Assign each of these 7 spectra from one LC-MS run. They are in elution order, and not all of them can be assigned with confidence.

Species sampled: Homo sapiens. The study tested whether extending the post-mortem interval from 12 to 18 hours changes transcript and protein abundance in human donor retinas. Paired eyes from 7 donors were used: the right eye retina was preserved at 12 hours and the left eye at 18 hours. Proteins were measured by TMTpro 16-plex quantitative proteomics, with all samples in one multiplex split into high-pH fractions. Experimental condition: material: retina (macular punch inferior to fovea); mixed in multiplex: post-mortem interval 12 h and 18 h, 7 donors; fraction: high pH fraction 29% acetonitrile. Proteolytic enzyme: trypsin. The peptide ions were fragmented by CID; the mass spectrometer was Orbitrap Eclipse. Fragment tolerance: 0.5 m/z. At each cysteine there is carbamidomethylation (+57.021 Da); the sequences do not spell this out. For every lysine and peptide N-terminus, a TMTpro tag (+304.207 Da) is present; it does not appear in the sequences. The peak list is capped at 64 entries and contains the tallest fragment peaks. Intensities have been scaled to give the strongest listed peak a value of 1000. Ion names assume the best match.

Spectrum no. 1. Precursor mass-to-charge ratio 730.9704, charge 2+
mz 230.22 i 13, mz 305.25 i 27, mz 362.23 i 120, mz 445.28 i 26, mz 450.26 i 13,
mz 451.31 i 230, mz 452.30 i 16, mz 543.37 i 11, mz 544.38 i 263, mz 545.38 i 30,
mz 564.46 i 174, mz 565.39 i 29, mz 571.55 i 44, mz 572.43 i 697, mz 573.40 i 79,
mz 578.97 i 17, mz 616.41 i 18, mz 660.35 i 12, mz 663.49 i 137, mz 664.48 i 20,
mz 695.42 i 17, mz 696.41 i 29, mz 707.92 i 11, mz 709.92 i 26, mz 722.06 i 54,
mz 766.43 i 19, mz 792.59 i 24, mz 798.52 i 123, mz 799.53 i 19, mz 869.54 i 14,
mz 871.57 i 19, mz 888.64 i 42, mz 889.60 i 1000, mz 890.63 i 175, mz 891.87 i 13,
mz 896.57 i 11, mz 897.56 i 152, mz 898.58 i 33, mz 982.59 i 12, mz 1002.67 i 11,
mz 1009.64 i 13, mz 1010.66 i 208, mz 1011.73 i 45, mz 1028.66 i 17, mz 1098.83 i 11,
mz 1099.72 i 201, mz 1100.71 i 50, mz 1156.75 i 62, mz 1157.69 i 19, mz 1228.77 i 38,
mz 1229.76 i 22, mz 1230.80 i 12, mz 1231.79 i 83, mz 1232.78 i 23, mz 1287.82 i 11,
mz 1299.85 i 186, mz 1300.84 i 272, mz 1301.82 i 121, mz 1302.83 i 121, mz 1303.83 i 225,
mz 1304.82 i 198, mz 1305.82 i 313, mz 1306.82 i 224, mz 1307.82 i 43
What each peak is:
  362.23 b1
  445.28 y5++
  451.31 y1
  452.30 y1 isotope
  544.38 a3
  564.46 y2
  565.39 y2 isotope
  572.43 b3
  573.40 b3 isotope
  663.49 y3
  664.48 y3 isotope
  722.06 prec-H2O++
  792.59 y4
  798.52 b5
  799.53 b5 isotope
  889.60 y5
  890.63 y5 isotope
  897.56 b6
  898.58 b6 isotope
  1010.66 b7
  1011.73 b7 isotope
  1099.72 y7
  1100.71 y7 isotope
Putative peptide: GPIPEVLK (99%)
Intensity explained: 62%
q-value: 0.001

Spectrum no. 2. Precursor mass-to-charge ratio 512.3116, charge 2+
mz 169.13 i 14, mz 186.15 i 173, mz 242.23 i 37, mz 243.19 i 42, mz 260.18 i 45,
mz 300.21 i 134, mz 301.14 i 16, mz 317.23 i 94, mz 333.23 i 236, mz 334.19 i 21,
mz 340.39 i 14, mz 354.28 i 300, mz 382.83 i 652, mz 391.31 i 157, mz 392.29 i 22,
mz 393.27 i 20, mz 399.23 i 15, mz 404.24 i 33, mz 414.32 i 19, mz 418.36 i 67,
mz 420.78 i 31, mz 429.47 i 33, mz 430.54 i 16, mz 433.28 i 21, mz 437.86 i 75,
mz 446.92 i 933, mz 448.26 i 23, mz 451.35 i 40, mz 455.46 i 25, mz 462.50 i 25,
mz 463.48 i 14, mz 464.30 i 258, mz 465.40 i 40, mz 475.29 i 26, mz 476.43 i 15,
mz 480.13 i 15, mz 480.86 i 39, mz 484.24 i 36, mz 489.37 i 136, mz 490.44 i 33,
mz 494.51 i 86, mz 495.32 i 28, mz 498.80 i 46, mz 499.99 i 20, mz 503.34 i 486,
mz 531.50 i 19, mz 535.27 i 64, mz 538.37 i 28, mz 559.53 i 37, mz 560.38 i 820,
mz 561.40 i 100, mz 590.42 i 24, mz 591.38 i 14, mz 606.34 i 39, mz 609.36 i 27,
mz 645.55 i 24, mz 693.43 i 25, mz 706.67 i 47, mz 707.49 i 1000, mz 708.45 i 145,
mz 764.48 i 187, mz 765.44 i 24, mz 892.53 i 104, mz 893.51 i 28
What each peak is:
  242.23 y2-H2O
  243.19 y2-NH3
  260.18 y2
  300.21 y3-NH3
  317.23 y3
  418.36 b1
  464.30 y4
  465.40 y4 isotope
  489.37 b2
  490.44 b2 isotope
  503.34 prec-H2O++
  535.27 y5
  560.38 b3
  561.40 b3 isotope
  606.34 y6
  707.49 b4
  708.45 b4 isotope
  764.48 b5
  765.44 b5 isotope
  892.53 b6
  893.51 b6 isotope
Putative peptide: LAAFGQL (99%)
Intensity explained: 53%
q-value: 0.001

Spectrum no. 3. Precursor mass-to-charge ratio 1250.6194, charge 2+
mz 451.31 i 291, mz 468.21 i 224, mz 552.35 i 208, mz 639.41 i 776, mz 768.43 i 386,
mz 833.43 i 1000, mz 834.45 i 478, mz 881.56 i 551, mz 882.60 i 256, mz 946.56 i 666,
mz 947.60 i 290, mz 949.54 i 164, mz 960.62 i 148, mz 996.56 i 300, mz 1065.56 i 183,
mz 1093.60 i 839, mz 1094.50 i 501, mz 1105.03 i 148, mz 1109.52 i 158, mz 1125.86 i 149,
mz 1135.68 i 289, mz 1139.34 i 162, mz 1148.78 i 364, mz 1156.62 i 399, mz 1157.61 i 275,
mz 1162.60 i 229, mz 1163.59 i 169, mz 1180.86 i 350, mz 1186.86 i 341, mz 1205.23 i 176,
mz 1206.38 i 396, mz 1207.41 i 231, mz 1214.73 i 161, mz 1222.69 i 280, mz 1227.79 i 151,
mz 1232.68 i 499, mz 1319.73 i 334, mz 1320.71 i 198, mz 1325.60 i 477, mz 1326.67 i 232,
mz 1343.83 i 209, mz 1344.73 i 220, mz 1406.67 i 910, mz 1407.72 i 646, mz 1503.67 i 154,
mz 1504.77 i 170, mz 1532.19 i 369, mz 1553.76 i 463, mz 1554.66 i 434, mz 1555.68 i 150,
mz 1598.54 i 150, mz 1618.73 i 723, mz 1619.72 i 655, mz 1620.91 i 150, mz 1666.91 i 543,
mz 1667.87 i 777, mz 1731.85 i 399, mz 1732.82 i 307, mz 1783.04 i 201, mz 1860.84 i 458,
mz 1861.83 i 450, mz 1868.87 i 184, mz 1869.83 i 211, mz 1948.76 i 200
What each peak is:
  451.31 y1
  468.21 b1
  552.35 y2
  639.41 y3
  768.43 y4
  833.43 b4
  834.45 b4 isotope
  881.56 y5
  882.60 y5 isotope
  946.56 b5
  947.60 b5 isotope
  996.56 y6
  1065.56 a6
  1093.60 b6
  1094.50 b6 isotope
  1156.62 y7
  1157.61 y7 isotope
  1162.60 b7-H2O
  1163.59 b7-H2O isotope
  1319.73 y8
  1320.71 y8 isotope
  1406.67 y9
  1407.72 y9 isotope
  1503.67 b9
  1504.77 b9 isotope
  1553.76 y10
  1554.66 y10 isotope
  1618.73 b10
  1619.72 b10 isotope
  1666.91 y11
  1731.85 b11
  1732.82 b11 isotope
  1860.84 b12
  1861.83 b12 isotope
  1868.87 y13
  1869.83 y13 isotope
Putative peptide: YYSDLFSYCDIESTK picked at isotope +1 (99%)
Intensity explained: 68%
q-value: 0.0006

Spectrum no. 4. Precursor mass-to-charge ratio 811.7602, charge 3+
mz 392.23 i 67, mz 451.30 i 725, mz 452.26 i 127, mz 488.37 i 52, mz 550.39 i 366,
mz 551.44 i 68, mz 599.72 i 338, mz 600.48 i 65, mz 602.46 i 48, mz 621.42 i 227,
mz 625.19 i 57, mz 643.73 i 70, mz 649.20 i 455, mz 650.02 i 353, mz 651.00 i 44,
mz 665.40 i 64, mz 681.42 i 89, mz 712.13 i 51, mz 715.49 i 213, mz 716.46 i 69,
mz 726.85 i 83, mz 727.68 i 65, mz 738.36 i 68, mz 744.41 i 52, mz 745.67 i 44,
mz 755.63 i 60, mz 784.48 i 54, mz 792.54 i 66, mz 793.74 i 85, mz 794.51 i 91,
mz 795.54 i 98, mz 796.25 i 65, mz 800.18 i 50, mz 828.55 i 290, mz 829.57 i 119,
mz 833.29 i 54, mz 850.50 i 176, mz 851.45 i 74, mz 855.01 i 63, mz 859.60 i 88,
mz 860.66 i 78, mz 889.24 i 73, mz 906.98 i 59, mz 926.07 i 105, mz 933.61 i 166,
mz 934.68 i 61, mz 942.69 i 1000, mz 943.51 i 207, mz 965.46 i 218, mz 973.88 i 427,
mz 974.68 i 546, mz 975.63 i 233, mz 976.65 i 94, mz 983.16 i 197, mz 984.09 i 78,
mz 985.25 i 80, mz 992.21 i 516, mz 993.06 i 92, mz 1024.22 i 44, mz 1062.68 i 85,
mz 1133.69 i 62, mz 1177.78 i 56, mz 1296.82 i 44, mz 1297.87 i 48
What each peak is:
  392.23 b1
  451.30 y1
  452.26 y1 isotope
  550.39 y2
  551.44 y2 isotope
  602.46 b3
  621.42 y3
  715.49 b4
  716.46 b4 isotope
  726.85 b10++
  792.54 b11++
  794.51 y11-H2O++
  828.55 b5
  829.57 b5 isotope
  850.50 y5
  851.45 y5 isotope
  906.98 b13++
  933.61 b14-H2O++
  942.69 b14++
  983.16 b15-H2O++
  992.21 b15++
  1062.68 b7
  1177.78 b8
Putative peptide: SPLIIFSDCDMNN[Deamidated]AVK (55%); else SPLIIFSDCDMN[Deamidated]NAVK (40%)

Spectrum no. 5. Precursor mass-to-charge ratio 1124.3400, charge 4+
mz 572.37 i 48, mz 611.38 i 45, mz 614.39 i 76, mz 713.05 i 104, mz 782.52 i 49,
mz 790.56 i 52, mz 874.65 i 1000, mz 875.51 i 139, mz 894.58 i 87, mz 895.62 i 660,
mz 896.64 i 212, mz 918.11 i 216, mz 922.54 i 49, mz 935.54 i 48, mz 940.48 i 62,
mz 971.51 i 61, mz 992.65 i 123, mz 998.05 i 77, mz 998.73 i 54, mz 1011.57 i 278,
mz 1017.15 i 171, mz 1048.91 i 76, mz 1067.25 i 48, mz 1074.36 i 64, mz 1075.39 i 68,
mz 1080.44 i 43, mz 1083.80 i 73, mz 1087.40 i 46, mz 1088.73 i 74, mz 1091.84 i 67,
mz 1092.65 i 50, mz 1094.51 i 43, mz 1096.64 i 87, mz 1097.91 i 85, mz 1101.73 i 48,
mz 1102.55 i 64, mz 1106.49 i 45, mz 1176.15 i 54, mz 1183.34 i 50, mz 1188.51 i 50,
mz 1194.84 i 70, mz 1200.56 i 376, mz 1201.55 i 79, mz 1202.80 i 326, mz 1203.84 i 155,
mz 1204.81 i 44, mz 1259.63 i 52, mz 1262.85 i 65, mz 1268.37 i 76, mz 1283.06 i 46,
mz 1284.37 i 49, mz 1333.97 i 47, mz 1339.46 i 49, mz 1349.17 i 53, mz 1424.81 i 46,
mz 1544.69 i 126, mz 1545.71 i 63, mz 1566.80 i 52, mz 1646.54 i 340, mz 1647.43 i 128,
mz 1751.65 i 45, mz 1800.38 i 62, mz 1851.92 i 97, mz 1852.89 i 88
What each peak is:
  572.37 b3
  611.38 y2
  713.05 y10++
  782.52 b5
  874.65 y13++
  895.62 b6
  896.64 b6 isotope
  918.11 y14++
  971.51 y6
  992.65 b7
  1017.15 y16++
  1202.80 b9
  1203.84 b9 isotope
  1339.46 y22++
  1424.81 y10
  1646.54 y28++
  1751.65 y30++
Putative peptide: APVPLLPPLPPPPPEPESSEDPTSPPEPQDLSSSVCK picked at isotope +1 (90%)
Intensity explained: 50%
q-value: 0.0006

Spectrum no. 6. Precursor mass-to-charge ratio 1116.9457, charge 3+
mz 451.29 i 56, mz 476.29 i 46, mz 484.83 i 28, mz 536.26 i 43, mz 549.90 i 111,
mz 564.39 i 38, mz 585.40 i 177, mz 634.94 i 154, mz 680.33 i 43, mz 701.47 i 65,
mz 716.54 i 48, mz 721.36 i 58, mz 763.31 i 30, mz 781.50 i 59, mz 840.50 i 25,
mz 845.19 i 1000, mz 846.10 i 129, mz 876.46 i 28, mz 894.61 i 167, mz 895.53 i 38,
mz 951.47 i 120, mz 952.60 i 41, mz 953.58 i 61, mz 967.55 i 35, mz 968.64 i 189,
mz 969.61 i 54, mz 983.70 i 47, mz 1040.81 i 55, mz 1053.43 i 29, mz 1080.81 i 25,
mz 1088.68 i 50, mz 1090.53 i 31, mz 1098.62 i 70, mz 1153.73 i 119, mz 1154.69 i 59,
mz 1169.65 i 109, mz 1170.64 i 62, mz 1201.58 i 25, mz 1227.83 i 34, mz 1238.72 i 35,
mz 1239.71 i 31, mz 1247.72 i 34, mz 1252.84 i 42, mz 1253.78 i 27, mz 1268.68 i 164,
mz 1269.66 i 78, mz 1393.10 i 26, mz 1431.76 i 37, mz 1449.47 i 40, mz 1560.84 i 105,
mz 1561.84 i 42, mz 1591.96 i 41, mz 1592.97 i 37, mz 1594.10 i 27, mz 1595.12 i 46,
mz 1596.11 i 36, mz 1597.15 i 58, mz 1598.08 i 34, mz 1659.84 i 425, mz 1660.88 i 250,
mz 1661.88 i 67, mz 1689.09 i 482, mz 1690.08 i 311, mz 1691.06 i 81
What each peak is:
  451.29 y1
  484.83 y6++
  549.90 b7++
  564.39 y2
  585.40 b8++
  634.94 b9++
  680.33 b3
  701.47 y3
  763.31 b4-H2O
  781.50 b4
  845.19 y13++
  876.46 b5-H2O
  894.61 y14++ or b5
  951.47 b6
  952.60 b6 isotope
  968.64 y6
  969.61 y6 isotope
  1040.81 y16++
  1098.62 b7
  1153.73 y8
  1154.69 y8 isotope
  1169.65 b8
  1170.64 b8 isotope
  1227.83 y20++
  1252.84 y9
  1253.78 y9 isotope
  1268.68 b9
  1269.66 b9 isotope
  1431.76 b10
  1449.47 b24++
  1560.84 b11
  1561.84 b11 isotope
  1591.96 y12
  1592.97 y12 isotope
  1659.84 b12
  1660.88 b12 isotope
  1689.09 y13
  1690.08 y13 isotope
Putative peptide: DMETIGFAVYEVPPELVGQPAVHLK picked at isotope +1 (98%)
Intensity explained: 81%
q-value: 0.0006

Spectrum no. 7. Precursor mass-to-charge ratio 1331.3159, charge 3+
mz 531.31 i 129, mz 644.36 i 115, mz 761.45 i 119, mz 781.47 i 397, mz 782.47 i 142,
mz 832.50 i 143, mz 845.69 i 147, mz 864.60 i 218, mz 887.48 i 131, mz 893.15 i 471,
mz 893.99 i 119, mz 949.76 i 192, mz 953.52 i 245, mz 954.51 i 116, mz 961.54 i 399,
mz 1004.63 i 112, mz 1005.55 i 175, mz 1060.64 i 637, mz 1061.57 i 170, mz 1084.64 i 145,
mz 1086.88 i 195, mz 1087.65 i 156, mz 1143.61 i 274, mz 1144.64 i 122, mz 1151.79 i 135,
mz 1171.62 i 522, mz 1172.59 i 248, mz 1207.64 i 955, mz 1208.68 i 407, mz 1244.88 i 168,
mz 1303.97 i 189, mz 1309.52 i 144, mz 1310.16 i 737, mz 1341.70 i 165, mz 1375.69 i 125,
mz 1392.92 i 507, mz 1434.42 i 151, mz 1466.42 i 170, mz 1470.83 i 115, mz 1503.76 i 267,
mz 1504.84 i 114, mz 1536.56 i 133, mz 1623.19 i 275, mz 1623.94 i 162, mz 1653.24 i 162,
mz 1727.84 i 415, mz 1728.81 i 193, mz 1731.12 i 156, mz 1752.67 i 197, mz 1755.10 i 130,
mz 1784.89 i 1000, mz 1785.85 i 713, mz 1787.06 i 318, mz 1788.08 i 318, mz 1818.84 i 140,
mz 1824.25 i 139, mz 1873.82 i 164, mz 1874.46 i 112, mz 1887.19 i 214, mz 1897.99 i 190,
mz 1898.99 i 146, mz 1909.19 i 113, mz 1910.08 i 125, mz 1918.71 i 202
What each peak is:
  531.31 y4
  644.36 y5
  761.45 b5
  781.47 y6
  782.47 y6 isotope
  832.50 b6
  864.60 y15++
  893.15 y16++
  949.76 y17++
  953.52 y8
  954.51 y8 isotope
  961.54 b7
  1004.63 y18-H2O++
  1060.64 b8
  1061.57 b8 isotope
  1084.64 y9
  1151.79 y20++
  1171.62 y10
  1172.59 y10 isotope
  1207.64 b9
  1208.68 b9 isotope
  1244.88 y21++
  1341.70 y12
  1375.69 b11
  1392.92 y24++
  1466.42 y25++
  1470.83 y13
  1503.76 b12
  1504.84 b12 isotope
  1727.84 y15
  1728.81 y15 isotope
  1731.12 b29++
  1784.89 y16
  1785.85 y16 isotope
  1818.84 b14
  1824.25 b30++
  1873.82 b31++
  1897.99 y17
  1898.99 y17 isotope
  1909.19 b32++
Putative peptide: IAGTNAEVM[Oxidation]PAQWEFQIGPCEGISMGDHLWVAR picked at isotope +1 (95%)
Intensity explained: 69%
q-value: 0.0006